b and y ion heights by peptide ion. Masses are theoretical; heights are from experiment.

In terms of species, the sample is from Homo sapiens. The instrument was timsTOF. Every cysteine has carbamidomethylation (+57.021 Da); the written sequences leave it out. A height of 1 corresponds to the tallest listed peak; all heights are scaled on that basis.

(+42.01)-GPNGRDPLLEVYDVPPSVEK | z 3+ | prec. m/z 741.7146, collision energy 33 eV
{276.155, 0.228} <y2>
{481.756, 0.338} <b9++>
{517.264, 1.000} <y9++>
{546.278, 0.120} <b10++>
{559.309, 0.197} <y5>
{566.798, 0.219} <y10++>
{595.812, 0.194} <b11++>
{631.319, 0.094} <y11++>
{736.337, 0.040} <b7>
{744.403, 0.128} <y13++>
{849.421, 0.136} <b8>
{850.443, 0.055} <y15++>
{962.505, 0.032} <b9>
{1033.520, 0.104} <y9>
{1091.548, 0.100} <b10>
{1132.589, 0.079} <y10>
{1190.616, 0.042} <b11>

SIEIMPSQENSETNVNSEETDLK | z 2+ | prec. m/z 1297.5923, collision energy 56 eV
{443.250, 0.369} <b4>
{605.314, 0.406} <y5>
{821.389, 0.459} <y7>
{886.434, 0.360} <b8>
{935.432, 1.000} <y8>
{1034.500, 0.613} <y9>
{1148.543, 0.351} <y10>

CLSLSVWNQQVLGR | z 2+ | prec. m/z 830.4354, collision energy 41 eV
{274.122, 0.097} <b2>
{345.224, 0.806} <y3>
{361.154, 0.650} <b3>
{444.293, 0.534} <y4>
{561.270, 0.543} <b5>
{572.352, 0.505} <y5>
{660.339, 0.718} <b6>
{700.410, 0.728} <y6>
{814.453, 1.000} <y7>
{846.418, 0.340} <b7>
{1000.532, 0.708} <y8>
{1099.601, 0.563} <y9>
{1186.633, 0.738} <y10>
{1299.717, 0.175} <y11>
{1386.749, 0.495} <y12>
{1428.730, 0.087} <b12>

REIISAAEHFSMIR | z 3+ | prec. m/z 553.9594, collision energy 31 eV
{286.151, 0.497} <b2>
{395.705, 0.588} <y6++>
{399.235, 0.386} <b3>
{419.243, 0.373} <y3>
{504.267, 0.477} <b9++>
{506.276, 1.000} <y4>
{512.319, 0.699} <b4>
{599.351, 0.281} <b5>
{621.317, 0.392} <b11++>
{653.344, 0.490} <y5>
{670.388, 0.431} <b6>
{686.838, 0.549} <b12++>
{741.425, 0.418} <b7>
{743.380, 0.497} <b13++>
{752.385, 0.386} <y13++>
{790.403, 0.686} <y6>
{870.468, 0.549} <b8>
{919.445, 0.412} <y7>
{1007.527, 0.150} <b9>

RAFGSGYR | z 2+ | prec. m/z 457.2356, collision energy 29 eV
{375.214, 0.159} <b3>
{395.204, 0.288} <y3>
{432.235, 0.689} <b4>
{519.267, 0.099} <b5>
{539.257, 0.432} <y5>
{576.289, 0.485} <b6>
{686.326, 1.000} <y6>
{739.352, 0.227} <b7>
{757.363, 0.530} <y7>

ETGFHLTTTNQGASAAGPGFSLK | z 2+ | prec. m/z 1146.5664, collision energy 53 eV
{648.372, 0.612} <y6>
{685.330, 0.427} <b6>
{705.393, 0.543} <y7>
{776.430, 1.000} <y8>
{1230.575, 0.447} <b11>

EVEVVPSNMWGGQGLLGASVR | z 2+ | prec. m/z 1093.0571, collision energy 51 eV
{229.118, 0.823} <b2>
{358.161, 0.986} <b3>
{432.257, 1.000} <y4>
{457.229, 0.959} <b4>
{489.278, 0.816} <y5>
{556.298, 0.932} <b5>
{602.362, 0.272} <y6>
{740.383, 0.265} <b7>
{772.468, 0.503} <y8>
{957.548, 0.170} <y10>
{985.466, 0.367} <b9>
{1014.569, 0.463} <y11>
{1200.648, 0.626} <y12>
{1228.567, 0.381} <b11>
{1629.817, 0.326} <y16>

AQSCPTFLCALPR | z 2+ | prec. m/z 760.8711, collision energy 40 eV
{200.103, 0.368} <b2>
{272.172, 1.000} <y2>
{287.135, 0.422} <b3>
{385.256, 0.589} <y3>
{447.166, 0.243} <b4>
{456.293, 0.286} <y4>
{616.324, 0.508} <y5>
{645.266, 0.281} <b6>
{729.408, 0.773} <y6>
{792.334, 0.276} <b7>
{876.476, 0.313} <y7>
{977.524, 0.232} <y8>
{1074.576, 0.881} <y9>
{1234.607, 0.222} <y10>
{1321.639, 0.341} <y11>

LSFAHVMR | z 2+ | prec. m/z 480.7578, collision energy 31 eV
{405.228, 0.787} <y3>
{542.287, 1.000} <y4>
{613.324, 0.879} <y5>
{760.392, 0.444} <y6>
{847.424, 0.694} <y7>

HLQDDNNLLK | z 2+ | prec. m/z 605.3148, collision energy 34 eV
{379.209, 0.891} <b3>
{609.263, 0.422} <b5>
{831.421, 0.188} <y7>
{837.349, 0.344} <b7>
{950.433, 0.906} <b8>
{959.479, 1.000} <y8>
{1072.563, 0.812} <y9>